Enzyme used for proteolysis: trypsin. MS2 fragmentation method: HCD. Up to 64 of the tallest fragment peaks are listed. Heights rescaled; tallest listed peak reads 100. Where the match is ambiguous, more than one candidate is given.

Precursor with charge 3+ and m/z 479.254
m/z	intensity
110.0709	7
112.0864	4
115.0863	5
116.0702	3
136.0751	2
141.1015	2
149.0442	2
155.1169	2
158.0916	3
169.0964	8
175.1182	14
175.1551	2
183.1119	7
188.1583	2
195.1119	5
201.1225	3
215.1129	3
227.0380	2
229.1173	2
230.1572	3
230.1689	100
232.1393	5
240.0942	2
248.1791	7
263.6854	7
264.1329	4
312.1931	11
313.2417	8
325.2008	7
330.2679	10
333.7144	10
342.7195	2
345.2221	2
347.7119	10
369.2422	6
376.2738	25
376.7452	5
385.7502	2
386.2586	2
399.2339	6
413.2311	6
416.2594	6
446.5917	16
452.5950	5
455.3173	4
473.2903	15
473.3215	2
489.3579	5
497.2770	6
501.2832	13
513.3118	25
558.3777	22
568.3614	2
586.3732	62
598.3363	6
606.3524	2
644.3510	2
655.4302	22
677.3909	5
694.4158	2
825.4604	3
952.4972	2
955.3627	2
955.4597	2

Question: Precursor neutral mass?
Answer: The calculation (m/z − 1.00728) × 3 returns 1434.740 Da.

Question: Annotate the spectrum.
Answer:
175.1182	y1 +R
232.1393	y2 +G
345.2221	y3 +L
416.2594	y4 +A
513.3118	y5 +P
644.3510	y6 +M
158.0916	y1-NH3
215.1129	y2-NH3
399.2339	y4-NH3
952.4972	y10-H3PO4
312.1931	b4-H3PO4^2+
694.4158	b5-H3PO4
347.7119	b5-H3PO4^2+
825.4604	b6-H3PO4
413.2311	b6-H3PO4^2+
497.2770	b8-H3PO4^2+
446.5917	prec-H3PO4^3+
112.0864	immonium R-NH3
230.1689	whole tag

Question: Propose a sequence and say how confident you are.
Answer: [TMT6plex]-RPAS[Phospho]AMPALGR [99%]

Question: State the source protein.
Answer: Uncharacterized protein (CHLRE_01g004200v5, A0A2K3E4Z5), residues 280 to 290.

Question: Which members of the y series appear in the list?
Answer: y1, y2, y3, y4, y5 and y6.